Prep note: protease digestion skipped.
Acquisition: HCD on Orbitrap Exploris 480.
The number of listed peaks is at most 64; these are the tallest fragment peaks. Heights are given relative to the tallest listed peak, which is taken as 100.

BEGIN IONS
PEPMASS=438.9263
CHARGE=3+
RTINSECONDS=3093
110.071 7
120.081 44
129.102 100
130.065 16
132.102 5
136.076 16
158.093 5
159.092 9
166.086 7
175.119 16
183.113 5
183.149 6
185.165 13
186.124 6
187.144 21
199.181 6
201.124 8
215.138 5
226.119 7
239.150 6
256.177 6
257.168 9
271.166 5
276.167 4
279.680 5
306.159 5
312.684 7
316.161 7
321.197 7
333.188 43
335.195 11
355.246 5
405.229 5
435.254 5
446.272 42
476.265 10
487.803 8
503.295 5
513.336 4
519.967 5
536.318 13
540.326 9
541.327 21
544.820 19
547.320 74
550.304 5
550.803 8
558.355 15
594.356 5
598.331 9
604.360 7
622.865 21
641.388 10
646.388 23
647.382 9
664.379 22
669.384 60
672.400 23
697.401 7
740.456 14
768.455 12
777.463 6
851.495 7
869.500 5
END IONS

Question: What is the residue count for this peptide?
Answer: Residues: 11.

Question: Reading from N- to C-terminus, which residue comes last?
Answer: Residue: arginine (R).

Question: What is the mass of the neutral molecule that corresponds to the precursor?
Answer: The expression (m/z − 1.00728) × 3 evaluates to 1313.757 Da.

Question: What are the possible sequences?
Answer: VRVWQVTIGTR
Est. probability: 99%

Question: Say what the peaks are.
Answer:
* 547.320 = y5
* 669.384 = b5
* 120.081 = b2-NH3(2+)
* 333.188 = y3
* 446.272 = y4
* 646.388 = y6
* 541.327 = b4
* 187.144 = int TI-CO
* 175.119 = y1
* 740.456 = a6
* 768.455 = b6
* 335.195 = b5(2+)
* 641.388 = a5
* 159.092 = immonium W
* 201.124 = int VT
* 851.495 = b7-H2O
* 316.161 = y3-NH3
* 239.150 = b2-NH3
* 256.177 = b2
* 158.093 = y1-NH3
* 183.113 = int VT-H2O
* 355.246 = b3
* 435.254 = b7(2+)
* 215.138 = int TI
* 869.500 = b7
* 271.166 = b4(2+)
* 276.167 = y2

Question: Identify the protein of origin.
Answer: Small ribosomal subunit protein RACK1 (RACK1, P63244, Homo sapiens), residues 307 to 317.

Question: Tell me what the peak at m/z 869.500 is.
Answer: That peak, m/z 869.500, is b7: the first 7 residues (VRVWQVT), charge 1+.

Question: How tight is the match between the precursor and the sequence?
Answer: The error is +0.2 ppm, given a calculated m/z of 438.9262.